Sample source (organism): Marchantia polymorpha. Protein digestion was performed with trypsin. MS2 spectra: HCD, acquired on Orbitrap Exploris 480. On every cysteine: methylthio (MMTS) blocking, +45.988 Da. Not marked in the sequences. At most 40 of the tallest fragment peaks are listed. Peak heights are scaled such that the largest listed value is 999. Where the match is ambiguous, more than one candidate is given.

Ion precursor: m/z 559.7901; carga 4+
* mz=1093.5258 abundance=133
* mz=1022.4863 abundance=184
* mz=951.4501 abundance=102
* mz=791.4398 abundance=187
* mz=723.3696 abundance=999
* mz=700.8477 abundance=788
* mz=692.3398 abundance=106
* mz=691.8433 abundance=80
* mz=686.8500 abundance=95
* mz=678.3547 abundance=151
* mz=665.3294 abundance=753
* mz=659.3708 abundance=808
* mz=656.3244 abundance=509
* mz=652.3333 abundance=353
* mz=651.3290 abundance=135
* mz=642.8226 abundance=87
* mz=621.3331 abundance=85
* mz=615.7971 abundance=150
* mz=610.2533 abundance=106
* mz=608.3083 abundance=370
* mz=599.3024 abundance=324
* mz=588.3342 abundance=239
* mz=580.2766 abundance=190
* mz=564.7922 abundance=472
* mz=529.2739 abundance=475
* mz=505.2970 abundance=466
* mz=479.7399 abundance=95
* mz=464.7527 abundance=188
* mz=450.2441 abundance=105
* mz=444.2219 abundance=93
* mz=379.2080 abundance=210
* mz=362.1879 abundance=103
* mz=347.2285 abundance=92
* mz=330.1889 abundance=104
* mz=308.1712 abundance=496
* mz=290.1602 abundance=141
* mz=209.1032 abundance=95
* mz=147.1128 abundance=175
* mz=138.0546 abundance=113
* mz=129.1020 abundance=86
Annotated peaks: 147.1128: y1; 347.2285: y3; 505.2970: y5; 652.3333: y6; 723.3696: y7; 362.1879: y7^2; 308.1712: b3; 379.2080: b4; 450.2441: b5; 678.3547: b7; 791.4398: b8; 464.7527: b9^2; 529.2739: b10^2; 564.7922: b11^2; 608.3083: b12^2; 665.3294: b13^2; 700.8477: b14^2; 129.1020: y1-H2O; 588.3342: y6-CH4SO; 659.3708: y7-CH4SO; 330.1889: y7-CH4SO^2; 290.1602: b3-H2O; 599.3024: b12-H2O^2; 656.3244: b13-H2O^2; 691.8433: b14-H2O^2; 692.3398: b14-NH3^2; 209.1032: internal-HA
Ranking:
  GLHAADLIHEASNAIAM[Oxidation]GTSIK, almost certain
Mods: oxidation on M17
Monoisotopic mass: 2235.1318 Da
Matched intensity: 85%
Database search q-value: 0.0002
Organism: Marchantia polymorpha
Neutral mass: 2235.131 Da
Cleavage: one end was not made by the enzyme
Residues whose order the peaks leave open: G1-H3, D6-L7, G18-T19, S20-I21